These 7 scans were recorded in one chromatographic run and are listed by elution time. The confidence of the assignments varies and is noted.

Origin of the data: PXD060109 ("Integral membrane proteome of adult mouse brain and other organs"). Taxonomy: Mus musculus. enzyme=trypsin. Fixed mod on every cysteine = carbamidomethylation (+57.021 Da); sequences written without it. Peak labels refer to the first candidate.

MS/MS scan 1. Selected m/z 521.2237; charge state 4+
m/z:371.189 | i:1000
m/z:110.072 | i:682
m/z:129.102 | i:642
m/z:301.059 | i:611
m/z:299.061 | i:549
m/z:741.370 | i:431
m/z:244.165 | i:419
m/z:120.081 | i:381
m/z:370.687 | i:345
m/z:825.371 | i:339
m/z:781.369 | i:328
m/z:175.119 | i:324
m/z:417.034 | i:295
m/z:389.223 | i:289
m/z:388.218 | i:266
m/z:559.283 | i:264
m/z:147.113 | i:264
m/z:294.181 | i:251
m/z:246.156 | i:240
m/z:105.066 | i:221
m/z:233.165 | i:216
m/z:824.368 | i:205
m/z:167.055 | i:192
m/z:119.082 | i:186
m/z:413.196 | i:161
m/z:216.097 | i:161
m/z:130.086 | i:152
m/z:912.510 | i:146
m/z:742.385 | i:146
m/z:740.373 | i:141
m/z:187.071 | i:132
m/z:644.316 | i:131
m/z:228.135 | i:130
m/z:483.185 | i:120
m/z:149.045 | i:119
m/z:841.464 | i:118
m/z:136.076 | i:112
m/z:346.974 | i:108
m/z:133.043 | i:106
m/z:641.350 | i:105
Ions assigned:
* 147.113 = y1 +K
* 244.165 = y2 +P
* 129.102 = y1-18
* 130.086 = y1-17
* 110.072 = H immonium
* 120.081 = F immonium
* 133.043 = C(cam) immonium
Ranked matches:
* TCHPEHFQCTSGHCVPK - low

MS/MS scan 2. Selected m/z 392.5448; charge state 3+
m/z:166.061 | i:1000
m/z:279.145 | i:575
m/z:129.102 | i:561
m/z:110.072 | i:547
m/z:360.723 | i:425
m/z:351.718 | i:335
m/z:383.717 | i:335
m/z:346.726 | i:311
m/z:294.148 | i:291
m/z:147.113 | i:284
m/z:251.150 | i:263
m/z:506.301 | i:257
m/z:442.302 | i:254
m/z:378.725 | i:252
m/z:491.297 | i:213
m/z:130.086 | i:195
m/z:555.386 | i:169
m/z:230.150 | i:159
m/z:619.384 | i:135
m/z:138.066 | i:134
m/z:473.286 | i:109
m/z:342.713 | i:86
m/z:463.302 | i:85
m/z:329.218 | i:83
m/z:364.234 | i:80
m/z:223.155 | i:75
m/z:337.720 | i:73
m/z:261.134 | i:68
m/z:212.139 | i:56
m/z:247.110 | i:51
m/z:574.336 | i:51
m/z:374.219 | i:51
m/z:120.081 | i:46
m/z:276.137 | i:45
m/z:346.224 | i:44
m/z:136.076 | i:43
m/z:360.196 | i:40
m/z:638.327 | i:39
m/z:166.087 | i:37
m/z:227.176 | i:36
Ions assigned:
* 147.113 = y1 +K
* 279.145 = b4(2+)
* 129.102 = y1-18
* 130.086 = y1-17
* 110.072 = H immonium
* 120.081 = F immonium
* 136.076 = Y immonium
Ranked matches:
* QYKHPDIFK - fairly high
Formula: C56H82N14O14

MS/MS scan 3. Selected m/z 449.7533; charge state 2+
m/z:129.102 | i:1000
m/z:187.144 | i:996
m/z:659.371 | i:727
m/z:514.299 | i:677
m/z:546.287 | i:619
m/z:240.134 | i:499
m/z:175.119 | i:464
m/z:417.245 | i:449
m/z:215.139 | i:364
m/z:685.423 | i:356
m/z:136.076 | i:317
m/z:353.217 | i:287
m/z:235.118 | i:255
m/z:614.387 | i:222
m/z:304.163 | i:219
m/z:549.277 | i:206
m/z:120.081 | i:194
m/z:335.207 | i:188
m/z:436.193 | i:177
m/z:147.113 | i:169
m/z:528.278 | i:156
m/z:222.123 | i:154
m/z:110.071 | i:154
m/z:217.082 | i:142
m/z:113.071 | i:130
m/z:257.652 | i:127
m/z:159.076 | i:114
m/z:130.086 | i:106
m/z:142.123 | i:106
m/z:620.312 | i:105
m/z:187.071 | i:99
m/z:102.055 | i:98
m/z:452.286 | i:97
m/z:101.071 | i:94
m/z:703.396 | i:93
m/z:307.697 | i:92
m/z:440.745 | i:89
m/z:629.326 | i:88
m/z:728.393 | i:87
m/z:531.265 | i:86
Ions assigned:
* 175.119 = y1 +R
* 304.163 = y2 +E
* 417.245 = y3 +L
* 546.287 = y4 +E
* 659.371 = y5 +L
* 240.134 = b2 +[-17.0265]-QK
* 353.217 = b3 +L
* 528.278 = y4-18
* 222.123 = b2-18
* 335.207 = b3-18
* 440.745 = precursor-18(2+)
* 101.071 = Q immonium
* 102.055 = E immonium
Ranked matches:
* [-17.0265]-QKLELER - high
Formula: C39H67N11O13

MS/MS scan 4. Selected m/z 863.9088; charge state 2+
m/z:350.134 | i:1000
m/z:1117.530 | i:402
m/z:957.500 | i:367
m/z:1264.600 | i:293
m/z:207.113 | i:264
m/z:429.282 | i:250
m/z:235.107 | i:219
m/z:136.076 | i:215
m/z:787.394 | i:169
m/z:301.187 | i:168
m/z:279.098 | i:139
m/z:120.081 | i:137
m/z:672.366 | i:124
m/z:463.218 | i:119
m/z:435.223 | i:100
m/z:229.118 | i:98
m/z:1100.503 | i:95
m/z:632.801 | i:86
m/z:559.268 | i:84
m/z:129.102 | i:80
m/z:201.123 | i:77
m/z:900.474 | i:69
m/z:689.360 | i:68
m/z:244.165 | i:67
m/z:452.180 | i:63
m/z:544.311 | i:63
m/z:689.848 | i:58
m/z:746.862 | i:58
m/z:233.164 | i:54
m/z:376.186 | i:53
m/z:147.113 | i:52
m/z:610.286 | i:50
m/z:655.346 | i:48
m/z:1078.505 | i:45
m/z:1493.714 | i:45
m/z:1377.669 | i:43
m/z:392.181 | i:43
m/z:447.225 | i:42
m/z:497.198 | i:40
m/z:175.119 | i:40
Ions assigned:
* 147.113 = y1 +K
* 244.165 = y2 +P
* 301.187 = y3 +G
* 429.282 = y4 +K
* 544.311 = y5 +D
* 672.366 = y6 +Q
* 787.394 = y7 +D
* 900.474 = y8 +L
* 957.500 = y9 +G
* 1117.530 = y10 +C
* 559.268 = y10(2+)
* 1264.600 = y11 +F
* 632.801 = y11(2+)
* 1377.669 = y12 +L
* 746.862 = y13(2+) +D
* 235.107 = b2 +AY
* 350.134 = b3 +D
* 463.218 = b4 +L
* 610.286 = b5 +F
* 129.102 = y1-18
* 655.346 = y6-17
* 1100.503 = y10-17
* 207.113 = a2
* 435.223 = a4
* 201.123 = int. DL-28
* 229.118 = int. DL
* 279.098 = int. YD
* 376.186 = int. DLF
* 392.181 = int. YDL
* 120.081 = F immonium
* 136.076 = Y immonium
Ranked matches:
* AYDLFCGLDQDKGPK - high
Formula: C76H115N19O25S

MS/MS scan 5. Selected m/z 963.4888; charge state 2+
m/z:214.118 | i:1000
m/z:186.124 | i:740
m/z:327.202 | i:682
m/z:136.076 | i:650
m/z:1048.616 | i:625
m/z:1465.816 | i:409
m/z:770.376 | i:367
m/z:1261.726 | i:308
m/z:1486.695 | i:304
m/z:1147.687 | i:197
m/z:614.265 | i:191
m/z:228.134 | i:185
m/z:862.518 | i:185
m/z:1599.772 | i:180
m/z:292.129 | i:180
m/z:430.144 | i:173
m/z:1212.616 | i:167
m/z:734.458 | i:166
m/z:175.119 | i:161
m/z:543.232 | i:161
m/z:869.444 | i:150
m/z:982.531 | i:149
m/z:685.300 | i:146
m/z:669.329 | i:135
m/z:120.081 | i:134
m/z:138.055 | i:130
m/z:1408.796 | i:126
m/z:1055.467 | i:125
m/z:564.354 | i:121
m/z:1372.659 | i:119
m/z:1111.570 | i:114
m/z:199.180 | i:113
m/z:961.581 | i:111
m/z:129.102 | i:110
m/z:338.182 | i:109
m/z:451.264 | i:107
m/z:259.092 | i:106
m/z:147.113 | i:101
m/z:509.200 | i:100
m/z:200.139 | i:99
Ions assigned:
* 147.113 = y1 +K
* 669.329 = y5
* 770.376 = y6 +T
* 869.444 = y7 +V
* 982.531 = y8 +L
* 1111.570 = y9 +E
* 1212.616 = y10 +T
* 1372.659 = y11 +C
* 1486.695 = y12 +N
* 1599.772 = y13 +I
* 214.118 = b2 +NV
* 327.202 = b3 +I
* 129.102 = y1-18
* 186.124 = a2
* 200.139 = int. IN-28
* 228.134 = int. IN
* 136.076 = Y immonium
Ranked matches:
* NVIINCTELVTYDLMK - high
Formula: C84H140N20O27S2
Looks chimeric with: GLYQGFNVSVQGIIIYR, charge 2, m/z 964.03; its peaks: y1 175.119, y2 338.182, y3 451.264, y4 564.354, y6 734.458, y7 862.518, y8 961.581, y9 1048.616, y10 1147.687, y11 1261.726, y12 1408.796, y13 1465.816

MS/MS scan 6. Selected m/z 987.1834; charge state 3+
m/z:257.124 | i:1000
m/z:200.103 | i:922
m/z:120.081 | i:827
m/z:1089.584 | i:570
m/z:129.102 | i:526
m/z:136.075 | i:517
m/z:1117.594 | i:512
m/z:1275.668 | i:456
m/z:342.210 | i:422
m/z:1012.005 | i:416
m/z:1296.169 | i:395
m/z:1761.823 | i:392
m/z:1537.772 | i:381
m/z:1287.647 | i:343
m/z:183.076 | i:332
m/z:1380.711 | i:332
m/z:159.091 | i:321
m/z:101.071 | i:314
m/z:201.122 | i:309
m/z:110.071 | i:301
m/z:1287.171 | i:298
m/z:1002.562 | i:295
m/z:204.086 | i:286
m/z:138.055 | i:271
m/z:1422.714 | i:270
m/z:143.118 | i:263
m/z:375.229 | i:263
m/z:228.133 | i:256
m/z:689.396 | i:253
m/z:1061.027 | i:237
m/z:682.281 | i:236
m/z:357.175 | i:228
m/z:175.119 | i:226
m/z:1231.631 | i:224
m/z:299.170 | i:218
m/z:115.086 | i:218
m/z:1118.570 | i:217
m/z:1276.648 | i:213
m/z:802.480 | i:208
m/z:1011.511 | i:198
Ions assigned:
* 175.119 = y1 +R
* 375.229 = y3 +IS
* 689.396 = y6 +NSL
* 802.480 = y7 +I
* 1002.562 = y9 +AE
* 1089.584 = y10 +S
* 1275.668 = y11 +W
* 1422.714 = y12 +F
* 1761.823 = y15 +SHD
* 1011.511 = y17(2+) +IF
* 1061.027 = y18(2+) +V
* 1117.594 = y19(2+) +L
* 1231.631 = y21(2+) +EV
* 1380.711 = y24(2+) +GIQ
* 200.103 = b2 +AQ
* 257.124 = b3 +G
* 1537.772 = b14
* 1287.171 = y22-17(2+)
* 183.076 = b2-17
* 201.122 = int. SL
* 228.133 = int. IN
* 299.170 = int. QGI
* 357.175 = int. QEV
* 101.071 = Q immonium
* 110.071 = H immonium
* 120.081 = F immonium
* 159.091 = W immonium
* 1012.005 = y17(2+) isotope
Ranked matches:
* AQGIQEVLVIFSHDFWSAEINSLISR - high
Formula: C135H207N35O40

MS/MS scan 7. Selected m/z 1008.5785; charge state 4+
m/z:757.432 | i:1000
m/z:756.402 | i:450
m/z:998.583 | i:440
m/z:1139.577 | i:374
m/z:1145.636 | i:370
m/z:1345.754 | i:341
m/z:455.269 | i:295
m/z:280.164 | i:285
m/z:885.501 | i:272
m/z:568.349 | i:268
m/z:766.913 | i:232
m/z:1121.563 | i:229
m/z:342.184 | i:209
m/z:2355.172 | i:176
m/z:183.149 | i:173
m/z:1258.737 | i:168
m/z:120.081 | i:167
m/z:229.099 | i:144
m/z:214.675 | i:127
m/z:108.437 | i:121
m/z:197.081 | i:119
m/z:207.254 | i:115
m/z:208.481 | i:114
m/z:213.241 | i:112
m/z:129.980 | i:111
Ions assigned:
* 757.432 = y7
* 885.501 = y8 +Q
* 998.583 = y9 +I
* 1145.636 = y10 +F
* 1258.737 = y11 +L
* 1345.754 = y12 +S
* 756.402 = b7
* 1139.577 = b11
* 1121.563 = b11-18
* 766.913 = b15-17(2+)
* 229.099 = int. PM
* 342.184 = int. IPM
* 455.269 = int. LIPM
* 568.349 = int. PMLII
* 120.081 = F immonium
Ranked matches:
* SSLAHFLPQGTPISLIPMLIIIETISLFIQPMALAVR - low